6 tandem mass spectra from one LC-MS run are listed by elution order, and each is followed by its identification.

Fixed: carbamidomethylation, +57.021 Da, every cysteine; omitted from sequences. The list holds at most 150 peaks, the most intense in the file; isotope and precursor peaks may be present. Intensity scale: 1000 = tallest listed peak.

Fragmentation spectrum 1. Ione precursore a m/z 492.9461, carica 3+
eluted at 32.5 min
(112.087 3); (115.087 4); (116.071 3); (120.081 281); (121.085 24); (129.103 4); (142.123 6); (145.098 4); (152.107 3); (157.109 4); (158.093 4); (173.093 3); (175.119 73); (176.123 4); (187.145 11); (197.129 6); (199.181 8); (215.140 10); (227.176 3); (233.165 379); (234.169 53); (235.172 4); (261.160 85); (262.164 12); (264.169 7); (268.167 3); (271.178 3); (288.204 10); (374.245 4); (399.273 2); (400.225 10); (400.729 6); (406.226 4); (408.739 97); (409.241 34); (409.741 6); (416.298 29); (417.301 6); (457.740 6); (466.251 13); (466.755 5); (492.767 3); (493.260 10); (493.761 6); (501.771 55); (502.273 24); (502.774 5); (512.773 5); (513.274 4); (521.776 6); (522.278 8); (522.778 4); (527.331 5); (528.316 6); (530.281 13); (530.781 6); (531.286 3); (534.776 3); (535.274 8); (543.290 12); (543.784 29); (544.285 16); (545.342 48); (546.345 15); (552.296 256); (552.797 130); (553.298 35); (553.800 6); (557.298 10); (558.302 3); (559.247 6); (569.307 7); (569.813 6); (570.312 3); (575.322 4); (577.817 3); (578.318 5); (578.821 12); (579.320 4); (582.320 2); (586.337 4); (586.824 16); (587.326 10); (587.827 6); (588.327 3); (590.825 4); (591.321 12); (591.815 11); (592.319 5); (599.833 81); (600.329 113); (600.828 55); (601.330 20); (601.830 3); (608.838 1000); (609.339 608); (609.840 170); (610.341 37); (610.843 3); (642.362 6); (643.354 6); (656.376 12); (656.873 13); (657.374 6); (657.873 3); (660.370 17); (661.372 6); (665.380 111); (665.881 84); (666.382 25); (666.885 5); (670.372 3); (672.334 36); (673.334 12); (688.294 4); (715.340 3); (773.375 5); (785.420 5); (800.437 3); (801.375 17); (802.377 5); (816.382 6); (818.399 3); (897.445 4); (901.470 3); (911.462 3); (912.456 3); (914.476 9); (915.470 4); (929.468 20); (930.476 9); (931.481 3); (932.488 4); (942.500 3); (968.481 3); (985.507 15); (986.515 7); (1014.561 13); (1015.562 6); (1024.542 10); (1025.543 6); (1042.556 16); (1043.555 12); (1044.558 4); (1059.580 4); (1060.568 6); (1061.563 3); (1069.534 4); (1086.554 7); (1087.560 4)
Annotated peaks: 175.119 y1, 288.204 y2, 416.298 y3, 545.342 y4, 660.370 y5, 408.739 y6^2, 466.251 y7^2, 501.771 y8^2, 552.296 y9^2, 608.838 y10^2, 406.226 y10^3, 665.380 y11^2, 261.160 b2, 374.245 b3, 932.488 b8, 157.109 y1-18, 158.093 y1-17, 271.178 y2-17, 399.273 y3-17, 527.331 y4-18, 264.169 y4-18^2, 642.362 y5-18, 985.507 y8-17, 1086.554 y9-17, 543.290 y9-18^2, 543.784 y9-17^2, 599.833 y10-18^2, 600.329 y10-17^2, 656.376 y11-18^2, 656.873 y11-17^2, 528.316 b5-18, 800.437 b7-17, 400.225 b7-18^2, 914.476 b8-18, 457.740 b8-18^2, 233.165 a2, 145.098 TA-28 internal, 173.093 TA internal, 187.145 LT-28 internal, 197.129 LT-18 internal, 199.181 IL-28 internal, 215.140 LT internal, 227.176 IL internal, 112.087 immonium R-17, 120.081 immonium F, 121.085 immonium F isotope, 176.123 y1 isotope, 234.169 a2 isotope, 235.172 a2 2nd isotope, 262.164 b2 isotope, 400.729 b7-18^2 isotope, 409.241 y6^2 isotope, 409.741 y6^2 2nd isotope, 417.301 y3 isotope, 466.755 y7^2 isotope, 502.273 y8^2 isotope, 502.774 y8^2 2nd isotope, 544.285 y9-17^2 isotope, 546.345 y4 isotope, 552.797 y9^2 isotope, 553.298 y9^2 2nd isotope, 553.800 y9^2 3rd isotope, 600.828 y10-17^2 isotope, 601.330 y10-17^2 2nd isotope, 601.830 y10-17^2 3rd isotope, 609.339 y10^2 isotope, 609.840 y10^2 2nd isotope, 610.341 y10^2 3rd isotope, 657.374 y11-17^2 isotope, 657.873 y11-17^2 2nd isotope, 661.372 y5 isotope, 665.881 y11^2 isotope, 666.382 y11^2 2nd isotope, 666.885 y11^2 3rd isotope, 986.515 y8-17 isotope, 1087.560 y9-17 isotope
Call: FILTADRDEKIR
Conf.: confident, 99%
Theoretical neutral mass: 1475.8096 Da
Precursor error: +4.6 ppm

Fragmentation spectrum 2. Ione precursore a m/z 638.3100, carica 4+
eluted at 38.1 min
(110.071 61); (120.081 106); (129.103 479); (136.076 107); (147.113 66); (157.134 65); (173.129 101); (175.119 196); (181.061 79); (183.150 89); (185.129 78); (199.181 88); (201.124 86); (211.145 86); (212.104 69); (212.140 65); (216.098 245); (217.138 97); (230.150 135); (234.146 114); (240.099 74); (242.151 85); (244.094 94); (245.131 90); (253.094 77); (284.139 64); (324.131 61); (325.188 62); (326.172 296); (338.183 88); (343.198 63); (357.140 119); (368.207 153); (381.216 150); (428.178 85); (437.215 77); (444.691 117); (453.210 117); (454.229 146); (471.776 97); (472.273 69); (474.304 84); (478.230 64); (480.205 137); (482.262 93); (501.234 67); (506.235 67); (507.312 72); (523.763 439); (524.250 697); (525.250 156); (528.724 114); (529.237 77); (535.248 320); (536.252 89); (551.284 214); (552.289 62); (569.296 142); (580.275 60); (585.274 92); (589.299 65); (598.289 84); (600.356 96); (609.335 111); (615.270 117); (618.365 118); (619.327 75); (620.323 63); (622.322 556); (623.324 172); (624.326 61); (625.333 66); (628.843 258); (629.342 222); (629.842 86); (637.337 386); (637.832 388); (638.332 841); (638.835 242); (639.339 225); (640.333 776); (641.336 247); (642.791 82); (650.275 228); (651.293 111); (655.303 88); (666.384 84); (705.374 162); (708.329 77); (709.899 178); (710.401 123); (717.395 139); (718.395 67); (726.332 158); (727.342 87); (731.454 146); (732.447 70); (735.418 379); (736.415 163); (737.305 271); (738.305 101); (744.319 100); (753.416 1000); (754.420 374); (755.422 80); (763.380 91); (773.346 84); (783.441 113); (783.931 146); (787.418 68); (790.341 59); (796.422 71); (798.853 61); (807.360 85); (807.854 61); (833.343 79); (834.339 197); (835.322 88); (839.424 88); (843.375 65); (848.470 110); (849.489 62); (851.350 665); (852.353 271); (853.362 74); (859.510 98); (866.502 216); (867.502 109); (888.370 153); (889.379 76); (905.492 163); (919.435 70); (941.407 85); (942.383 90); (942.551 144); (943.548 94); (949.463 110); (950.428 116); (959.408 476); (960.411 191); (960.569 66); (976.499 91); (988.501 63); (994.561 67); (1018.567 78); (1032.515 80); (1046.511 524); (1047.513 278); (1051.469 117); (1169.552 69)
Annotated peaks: 147.113 y1, 234.146 y2, 381.216 y3, 482.262 y4, 569.296 y5, 640.333 y6, 753.416 y7, 866.502 y8, 994.561 y10, 796.422 y16^2, 216.098 b2, 773.346 b7, 888.370 b8, 444.691 b8^2, 959.408 b9, 480.205 b9^2, 1169.552 b11, 585.274 b11^2, 642.791 b12^2, 807.360 b16^2, 129.103 y1-18, 551.284 y5-18, 622.322 y6-18, 368.207 y7-18^2, 625.333 y13-17^2, 787.418 y16-18^2, 941.407 b9-18, 942.383 b9-17, 726.332 b14-18^2, 798.853 b16-17^2, 242.151 GAI internal, 326.172 PLD internal, 454.229 PLDQ internal, 598.289 PLDQGS internal, 120.081 immonium F, 552.289 y5-18 isotope, 623.324 y6-18 isotope, 624.326 y6-18 2nd isotope, 641.336 y6 isotope, 754.420 y7 isotope, 755.422 y7 2nd isotope, 867.502 y8 isotope, 889.379 b8 isotope, 960.411 b9 isotope
Call: SQENKGEDAPLDQGSGAILASTFSK
Conf.: probable, 90%
Theoretical neutral mass: 2549.2245 Da
Precursor error: -5.3 ppm

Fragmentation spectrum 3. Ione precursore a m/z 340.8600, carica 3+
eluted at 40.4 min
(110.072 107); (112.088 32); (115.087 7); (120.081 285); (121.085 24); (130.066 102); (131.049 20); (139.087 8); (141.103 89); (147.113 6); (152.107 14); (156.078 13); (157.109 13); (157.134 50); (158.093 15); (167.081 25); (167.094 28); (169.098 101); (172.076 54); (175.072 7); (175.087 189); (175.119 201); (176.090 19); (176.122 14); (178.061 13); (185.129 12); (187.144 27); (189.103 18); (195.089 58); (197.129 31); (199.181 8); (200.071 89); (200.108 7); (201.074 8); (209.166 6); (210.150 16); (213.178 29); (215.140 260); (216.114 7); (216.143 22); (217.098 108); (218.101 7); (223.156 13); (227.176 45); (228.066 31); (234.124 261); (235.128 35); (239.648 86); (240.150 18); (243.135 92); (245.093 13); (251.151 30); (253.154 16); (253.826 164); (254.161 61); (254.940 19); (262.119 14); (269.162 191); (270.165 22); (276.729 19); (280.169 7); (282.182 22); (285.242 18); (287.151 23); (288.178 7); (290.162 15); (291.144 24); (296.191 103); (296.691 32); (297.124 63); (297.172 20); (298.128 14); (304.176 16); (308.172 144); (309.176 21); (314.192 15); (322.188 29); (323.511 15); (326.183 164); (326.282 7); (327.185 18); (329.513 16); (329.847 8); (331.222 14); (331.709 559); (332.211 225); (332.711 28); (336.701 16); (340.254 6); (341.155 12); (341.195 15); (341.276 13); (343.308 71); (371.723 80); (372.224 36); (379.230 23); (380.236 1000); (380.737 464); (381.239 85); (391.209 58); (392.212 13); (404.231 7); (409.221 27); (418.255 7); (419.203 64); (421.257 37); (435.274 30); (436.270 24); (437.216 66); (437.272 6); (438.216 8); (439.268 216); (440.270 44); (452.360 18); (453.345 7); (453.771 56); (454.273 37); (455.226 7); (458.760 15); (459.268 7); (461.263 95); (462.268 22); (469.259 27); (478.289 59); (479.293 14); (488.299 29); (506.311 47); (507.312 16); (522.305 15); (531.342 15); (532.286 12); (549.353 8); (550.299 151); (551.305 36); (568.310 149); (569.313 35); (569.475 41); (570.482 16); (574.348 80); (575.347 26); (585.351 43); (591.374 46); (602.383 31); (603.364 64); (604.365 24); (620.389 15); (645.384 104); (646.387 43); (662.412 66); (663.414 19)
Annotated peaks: 175.119 y1, 331.222 y2, 478.289 y3, 239.648 y3^2, 591.374 y4, 296.191 y4^2, 662.412 y5, 331.709 y5^2, 380.236 y6^2, 253.826 y6^3, 453.771 y7^2, 262.119 b2, 157.109 y1-18, 158.093 y1-17, 314.192 y2-17, 461.263 y3-17, 574.348 y4-17, 645.384 y5-17, 371.723 y6-17^2, 245.093 b2-17, 234.124 a2, 141.103 PA-28 internal, 157.134 AI-28 internal, 169.098 PA internal, 185.129 AI internal, 282.182 PAI internal, 304.176 FR internal, 488.299 AIFR internal, 585.351 PAIFR internal, 112.088 immonium R-17, 120.081 immonium F, 121.085 immonium F isotope, 176.122 y1 isotope, 235.128 a2 isotope, 240.150 y3^2 isotope, 254.161 y6^3 isotope, 296.691 y4^2 isotope, 332.211 y5^2 isotope, 332.711 y5^2 2nd isotope, 372.224 y6-17^2 isotope, 380.737 y6^2 isotope, 381.239 y6^2 2nd isotope, 454.273 y7^2 isotope, 462.268 y3-17 isotope, 479.293 y3 isotope, 575.347 y4-17 isotope, 646.387 y5-17 isotope, 663.414 y5 isotope
Call: NFPAIFRR
Conf.: probable, 90%
Theoretical neutral mass: 1019.5665 Da
Precursor error: -8.1 ppm

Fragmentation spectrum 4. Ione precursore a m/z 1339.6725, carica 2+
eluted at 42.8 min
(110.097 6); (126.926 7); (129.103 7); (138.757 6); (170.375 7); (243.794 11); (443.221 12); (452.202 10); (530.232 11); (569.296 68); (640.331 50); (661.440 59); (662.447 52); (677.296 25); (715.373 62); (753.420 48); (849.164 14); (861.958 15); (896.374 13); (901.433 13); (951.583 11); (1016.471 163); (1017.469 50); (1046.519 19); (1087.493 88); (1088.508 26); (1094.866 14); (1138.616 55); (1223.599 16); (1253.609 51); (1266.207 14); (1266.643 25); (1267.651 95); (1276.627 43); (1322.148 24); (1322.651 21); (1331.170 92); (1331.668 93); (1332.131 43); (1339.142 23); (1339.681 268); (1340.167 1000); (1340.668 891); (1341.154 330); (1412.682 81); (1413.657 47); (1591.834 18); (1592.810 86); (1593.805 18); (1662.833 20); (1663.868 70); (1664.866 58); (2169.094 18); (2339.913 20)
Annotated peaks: 569.296 y5, 640.331 y6, 753.420 y7, 1138.616 y12, 1591.834 y16, 1046.519 y21^2, 715.373 b6, 901.433 b8, 1016.471 b9, 1087.493 b10, 1412.682 b13, 129.103 y1-18, 1223.599 y24-17^2, 1331.170 precursor-17^2, 1017.469 b9 isotope, 1331.668 precursor-17^2 isotope
Call: KSQENKGEDAPLDQGSGAILASTFSK
Conf.: probable, 90%
Theoretical neutral mass: 2677.3195 Da
Precursor error: +4.1 ppm

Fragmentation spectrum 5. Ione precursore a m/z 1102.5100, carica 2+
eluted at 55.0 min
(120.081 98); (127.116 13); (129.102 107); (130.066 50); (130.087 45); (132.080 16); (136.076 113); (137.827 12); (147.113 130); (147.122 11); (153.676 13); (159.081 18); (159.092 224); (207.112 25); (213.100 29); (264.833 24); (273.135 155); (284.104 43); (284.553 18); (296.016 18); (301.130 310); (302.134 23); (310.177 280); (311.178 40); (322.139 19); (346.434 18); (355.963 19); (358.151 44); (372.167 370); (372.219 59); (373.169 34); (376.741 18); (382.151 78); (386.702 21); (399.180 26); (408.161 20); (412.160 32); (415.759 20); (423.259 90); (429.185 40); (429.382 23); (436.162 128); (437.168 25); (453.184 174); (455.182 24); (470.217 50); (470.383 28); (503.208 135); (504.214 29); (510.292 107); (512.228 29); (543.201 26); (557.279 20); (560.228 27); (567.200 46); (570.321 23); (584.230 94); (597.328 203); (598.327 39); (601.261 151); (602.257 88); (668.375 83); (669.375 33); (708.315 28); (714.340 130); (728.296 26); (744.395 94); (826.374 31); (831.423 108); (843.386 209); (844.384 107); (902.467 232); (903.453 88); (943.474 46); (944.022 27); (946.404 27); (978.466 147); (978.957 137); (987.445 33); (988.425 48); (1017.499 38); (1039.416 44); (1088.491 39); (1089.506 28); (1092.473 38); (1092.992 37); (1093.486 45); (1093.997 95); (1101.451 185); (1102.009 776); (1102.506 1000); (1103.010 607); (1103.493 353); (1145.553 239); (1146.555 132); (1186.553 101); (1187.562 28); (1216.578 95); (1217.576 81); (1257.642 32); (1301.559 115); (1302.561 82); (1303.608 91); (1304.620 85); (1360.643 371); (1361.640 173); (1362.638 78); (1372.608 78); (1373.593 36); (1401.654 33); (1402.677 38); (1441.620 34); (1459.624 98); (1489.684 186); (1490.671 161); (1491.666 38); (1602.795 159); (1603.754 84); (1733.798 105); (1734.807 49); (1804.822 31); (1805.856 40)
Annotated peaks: 147.113 y1, 310.177 y2, 423.259 y3, 510.292 y4, 597.328 y5, 744.395 y6, 831.423 y7, 902.467 y8, 1017.499 y9, 1145.553 y11, 1216.578 y12, 1303.608 y13, 1360.643 y14, 1489.684 y15, 1602.795 y16, 1733.798 y17, 1804.822 y18, 988.425 b9, 1373.593 b14, 129.102 y1-18, 130.087 y1-17, 987.445 y19-17^2, 382.151 b3-18, 453.184 b4-18, 584.230 b5-18, 372.167 a3, 1093.997 precursor-17^2, 1102.506 precursor^2, 273.135 NW-28 internal, 301.130 NW internal, 322.139 SFS internal, 503.208 NWAM internal, 120.081 immonium F, 136.076 immonium Y, 159.092 immonium W, 302.134 NW internal isotope, 311.178 y2 isotope, 373.169 a3 isotope, 504.214 NWAM internal isotope, 598.327 y5 isotope, 1103.010 precursor^2 isotope, 1146.555 y11 isotope, 1217.576 y12 isotope, 1304.620 y13 isotope, 1361.640 y14 isotope, 1362.638 y14 2nd isotope, 1734.807 y17 isotope
Call: [Acetyl]-GNWAMLEGSAGADASFSSLYK
Conf.: confident, 99%
Theoretical neutral mass: 2202.9892 Da
Precursor error: +7.4 ppm

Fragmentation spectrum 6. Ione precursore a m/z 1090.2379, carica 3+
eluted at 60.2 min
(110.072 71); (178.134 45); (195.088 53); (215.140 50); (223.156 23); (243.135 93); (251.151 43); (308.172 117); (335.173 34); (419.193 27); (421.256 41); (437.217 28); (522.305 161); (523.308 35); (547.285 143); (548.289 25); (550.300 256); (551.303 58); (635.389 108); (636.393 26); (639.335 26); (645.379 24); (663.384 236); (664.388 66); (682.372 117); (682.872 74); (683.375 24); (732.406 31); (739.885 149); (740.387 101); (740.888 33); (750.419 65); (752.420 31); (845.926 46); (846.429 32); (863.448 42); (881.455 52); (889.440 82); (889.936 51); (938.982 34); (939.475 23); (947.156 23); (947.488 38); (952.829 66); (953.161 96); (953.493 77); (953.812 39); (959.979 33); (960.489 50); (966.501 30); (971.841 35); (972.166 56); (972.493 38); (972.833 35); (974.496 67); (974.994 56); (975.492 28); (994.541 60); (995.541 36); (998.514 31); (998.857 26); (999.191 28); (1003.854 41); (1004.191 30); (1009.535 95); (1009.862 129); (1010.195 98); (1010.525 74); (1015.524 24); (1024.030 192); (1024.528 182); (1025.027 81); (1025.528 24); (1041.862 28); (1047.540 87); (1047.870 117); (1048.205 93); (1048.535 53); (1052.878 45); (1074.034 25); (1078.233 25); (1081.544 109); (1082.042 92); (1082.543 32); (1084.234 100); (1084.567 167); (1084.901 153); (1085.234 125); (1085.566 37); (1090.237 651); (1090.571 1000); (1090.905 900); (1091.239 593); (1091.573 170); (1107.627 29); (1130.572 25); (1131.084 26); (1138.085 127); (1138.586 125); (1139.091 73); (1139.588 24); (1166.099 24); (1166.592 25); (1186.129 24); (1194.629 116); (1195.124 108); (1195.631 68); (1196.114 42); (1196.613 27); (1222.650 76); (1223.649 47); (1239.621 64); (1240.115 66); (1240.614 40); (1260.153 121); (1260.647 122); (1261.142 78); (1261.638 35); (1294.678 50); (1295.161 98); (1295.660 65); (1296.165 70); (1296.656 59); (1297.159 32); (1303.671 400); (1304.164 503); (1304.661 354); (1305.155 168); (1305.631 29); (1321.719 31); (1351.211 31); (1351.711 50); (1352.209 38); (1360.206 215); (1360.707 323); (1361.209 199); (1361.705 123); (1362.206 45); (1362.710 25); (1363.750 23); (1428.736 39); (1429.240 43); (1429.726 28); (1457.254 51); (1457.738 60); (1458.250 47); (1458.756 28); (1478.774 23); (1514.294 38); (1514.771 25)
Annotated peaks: 547.285 y4, 1363.750 y11, 682.372 y11^2, 1478.774 y12, 739.885 y12^2, 845.926 y14^2, 889.440 y15^2, 938.982 y16^2, 974.496 y17^2, 1024.030 y18^2, 1081.544 y19^2, 1138.085 y20^2, 1194.629 y21^2, 1260.153 y22^2, 1303.671 y23^2, 1360.206 y24^2, 1428.736 y25^2, 1457.254 y26^2, 1009.535 y27^3, 243.135 b2, 550.300 b5, 663.384 b6, 750.419 b7, 881.455 b8, 994.541 b9, 1107.627 b10, 1222.650 b11, 1321.719 b12, 1015.524 y18-17^2, 1295.161 y23-17^2, 1351.211 y24-18^2, 645.379 b6-18, 732.406 b7-18, 863.448 b8-18, 215.140 a2, 522.305 a5, 635.389 a6, 1084.234 precursor-18^3, 1090.237 precursor^3, 195.088 GH internal, 223.156 HL-28 internal, 251.151 HL internal, 308.172 LGH internal, 421.256 LGHL internal, 437.217 ELGH internal, 110.072 immonium H, 523.308 a5 isotope, 548.289 y4 isotope, 551.303 b5 isotope, 636.393 a6 isotope, 664.388 b6 isotope, 682.872 y11^2 isotope, 683.375 y11^2 2nd isotope, 740.387 y12^2 isotope, 740.888 y12^2 2nd isotope, 846.429 y14^2 isotope, 889.936 y15^2 isotope, 939.475 y16^2 isotope, 974.994 y17^2 isotope, 975.492 y17^2 2nd isotope, 995.541 b9 isotope, 1009.862 y27^3 isotope, 1010.195 y27^3 2nd isotope, 1010.525 y27^3 3rd isotope, 1024.528 y18^2 isotope, 1025.027 y18^2 2nd isotope, 1025.528 y18^2 3rd isotope, 1082.042 y19^2 isotope, 1082.543 y19^2 2nd isotope, 1084.567 precursor-18^3 isotope, 1084.901 precursor-18^3 2nd isotope, 1085.234 precursor-18^3 3rd isotope, 1090.571 precursor^3 isotope, 1090.905 precursor^3 2nd isotope, 1091.239 precursor^3 3rd isotope, 1138.586 y20^2 isotope, 1139.091 y20^2 2nd isotope, 1139.588 y20^2 3rd isotope, 1195.124 y21^2 isotope, 1195.631 y21^2 2nd isotope, 1223.649 b11 isotope, 1260.647 y22^2 isotope, 1261.142 y22^2 2nd isotope, 1261.638 y22^2 3rd isotope, 1295.660 y23-17^2 isotope, 1296.165 y23-17^2 2nd isotope, 1296.656 y23-17^2 3rd isotope, 1304.164 y23^2 isotope, 1304.661 y23^2 2nd isotope, 1305.155 y23^2 3rd isotope, 1351.711 y24-18^2 isotope, 1352.209 y24-18^2 2nd isotope, 1360.707 y24^2 isotope, 1361.209 y24^2 2nd isotope, 1361.705 y24^2 3rd isotope, 1429.240 y25^2 isotope
Call: LELGHLSMLLDVAVSPDDRFILTADRDEK
Conf.: confident, 99%
Theoretical neutral mass: 3267.6809 Da
Precursor error: +3.3 ppm

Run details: Taxonomy: Homo sapiens. The proteins were cleaved with trypsin. Spectra were acquired by HCD fragmentation.